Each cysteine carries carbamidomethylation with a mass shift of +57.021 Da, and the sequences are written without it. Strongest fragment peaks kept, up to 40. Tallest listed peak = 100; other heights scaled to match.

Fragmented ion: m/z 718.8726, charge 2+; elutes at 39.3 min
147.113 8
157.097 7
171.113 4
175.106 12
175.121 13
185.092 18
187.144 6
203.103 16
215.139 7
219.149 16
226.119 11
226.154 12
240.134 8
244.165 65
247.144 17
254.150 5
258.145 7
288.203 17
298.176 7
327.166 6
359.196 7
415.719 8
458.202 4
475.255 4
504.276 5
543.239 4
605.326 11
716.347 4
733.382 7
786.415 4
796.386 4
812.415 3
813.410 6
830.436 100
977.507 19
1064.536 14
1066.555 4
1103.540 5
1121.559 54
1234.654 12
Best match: TTIGSFPQTSEIR, probability 99%
Mods: none; Calculated mass: 1435.7307 Da; Precursor error: -0.0 ppm; Matched intensity: 70%; From protein: 5-methyltetrahydropteroyltriglutamate--homocysteine S-methyltransferase (MMYC01_210175, A0A175VRB1); Residues: 439-451; Organism: Madurella mycetomatis; Observed mass: 1435.731 Da; Termini: one end was not made by the enzyme; Stretches of unproven order: S10-E11
Peaks accounted for:
147.113 8 ?
157.097 7 ?
171.113 4 int(IG)
175.106 12 a2
175.121 13 y1
185.092 18 b2-H2O
187.144 6 int(TI-CO)
203.103 16 b2
215.139 7 int(TI)
219.149 16 ?
226.119 11 int(PQ)
226.154 12 ?
240.134 8 int(IGS-H2O)
244.165 65 ?
247.144 17 ?
254.150 5 ?
258.145 7 int(IGS)
288.203 17 y2
298.176 7 b3-H2O
327.166 6 int(PQT)
359.196 7 ?
415.719 8 y7^2
458.202 4 ?
475.255 4 ?
504.276 5 y4
543.239 4 int(PQTSE)
605.326 11 y5
716.347 4 ?
733.382 7 y6
786.415 4 ?
796.386 4 ?
812.415 3 ?
813.410 6 y7-NH3
830.436 100 y7
977.507 19 y8
1064.536 14 y9
1066.555 4 ?
1103.540 5 y10-H2O
1121.559 54 y10
1234.654 12 y11

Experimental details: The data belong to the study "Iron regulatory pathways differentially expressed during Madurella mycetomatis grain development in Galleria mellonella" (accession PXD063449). Sample source (organism): Madurella mycetomatis. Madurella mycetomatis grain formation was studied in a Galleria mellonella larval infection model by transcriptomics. Sample details: strain: MM55; material: mycelia; treatment: iron limitation; time: 7 days; medium: iron-deplete yeast nitrogen base with glucose and glutamine, pH 6.5; extract: SDS lysate, FASP tryptic digest. Digestion enzyme: trypsin. MS instrument: Q Exactive | fragmentation: HCD.